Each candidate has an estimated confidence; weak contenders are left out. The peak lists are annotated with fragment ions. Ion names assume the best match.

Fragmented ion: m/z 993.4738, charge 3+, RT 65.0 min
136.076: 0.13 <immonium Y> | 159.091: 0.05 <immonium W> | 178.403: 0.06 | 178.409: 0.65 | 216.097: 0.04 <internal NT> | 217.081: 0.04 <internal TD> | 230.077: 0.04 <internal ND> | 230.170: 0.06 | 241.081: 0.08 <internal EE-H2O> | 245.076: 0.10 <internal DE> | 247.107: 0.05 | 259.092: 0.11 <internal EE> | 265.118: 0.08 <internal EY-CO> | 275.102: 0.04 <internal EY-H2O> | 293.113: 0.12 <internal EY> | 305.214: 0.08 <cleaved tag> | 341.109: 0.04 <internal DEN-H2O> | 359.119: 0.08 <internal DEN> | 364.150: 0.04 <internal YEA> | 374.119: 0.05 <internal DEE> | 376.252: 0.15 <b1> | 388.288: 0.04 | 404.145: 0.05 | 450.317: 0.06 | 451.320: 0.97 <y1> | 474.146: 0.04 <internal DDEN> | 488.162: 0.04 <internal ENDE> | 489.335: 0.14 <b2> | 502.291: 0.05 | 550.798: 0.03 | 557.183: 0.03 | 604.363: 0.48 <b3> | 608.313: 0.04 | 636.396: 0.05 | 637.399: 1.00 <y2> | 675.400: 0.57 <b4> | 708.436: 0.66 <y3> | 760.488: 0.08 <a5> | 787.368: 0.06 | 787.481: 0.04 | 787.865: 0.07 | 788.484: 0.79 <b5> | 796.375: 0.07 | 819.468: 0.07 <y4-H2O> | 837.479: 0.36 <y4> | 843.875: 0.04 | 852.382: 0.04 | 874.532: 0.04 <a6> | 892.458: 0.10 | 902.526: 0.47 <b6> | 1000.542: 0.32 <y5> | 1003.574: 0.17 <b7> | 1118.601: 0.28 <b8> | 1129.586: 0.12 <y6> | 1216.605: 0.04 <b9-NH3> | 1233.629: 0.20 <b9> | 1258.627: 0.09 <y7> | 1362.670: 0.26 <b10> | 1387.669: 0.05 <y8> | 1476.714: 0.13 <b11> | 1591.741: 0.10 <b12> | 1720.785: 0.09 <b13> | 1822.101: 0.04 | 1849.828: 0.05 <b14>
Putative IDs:
1. (+304.21)-ALDALNTDDENDEEEYEAWK(+304.21)	confident, 99%
PTMs: a TMTpro tag on the N-terminus and a TMTpro tag on K20
Precursor error: +1.1 ppm
Intensity explained: 85%
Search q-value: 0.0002
Protein: Microfibrillar-associated protein 1 (MFAP1, P55081)
Neutral mass: 2977.400 Da

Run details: Organism: Homo sapiens. Sample details: strain: HCT116; material: cell lysate; extract: soluble fraction after 48-58 °C heat gradient; multiplexed treatments: water control, O-acetyl-ADP-ribose, ADP-ribose, nicotinamide, NAD, AMP (1 mM each). Digested with trypsin. Mass spectrometer Orbitrap Fusion Lumos, fragmentation HCD.